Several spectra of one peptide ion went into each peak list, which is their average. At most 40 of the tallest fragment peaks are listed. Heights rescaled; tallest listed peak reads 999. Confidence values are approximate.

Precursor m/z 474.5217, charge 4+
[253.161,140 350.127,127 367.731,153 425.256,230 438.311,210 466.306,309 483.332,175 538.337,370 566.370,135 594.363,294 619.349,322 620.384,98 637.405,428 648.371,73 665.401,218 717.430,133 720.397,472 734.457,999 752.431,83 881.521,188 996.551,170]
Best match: LRPVQASFDFPVLHLR
ID confidence: 0.99
Mods: none
Molecular formula: C89H139N25O21
Calculated monoisotopic mass: 1894.0577 Da
Intensity explained: 82%
Bonds covered: 10 of 15
Peaks accounted for:
253.16 b(2)-17
350.13 internal SFD
367.73 y(6)^2
425.26 y(3)
438.31 a(4)
466.31 b(4)
538.34 y(4)
566.37 a(5)
594.36 b(5)
620.38 y(5)-17
637.41 y(5)
648.37 b(6)-17
665.40 b(6)
717.43 y(6)-17
734.46 y(6)
752.43 b(7)
881.52 y(7)
996.55 y(8)

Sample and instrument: The origin of the sample is Zea mays. The spectra were recorded with CID fragmentation.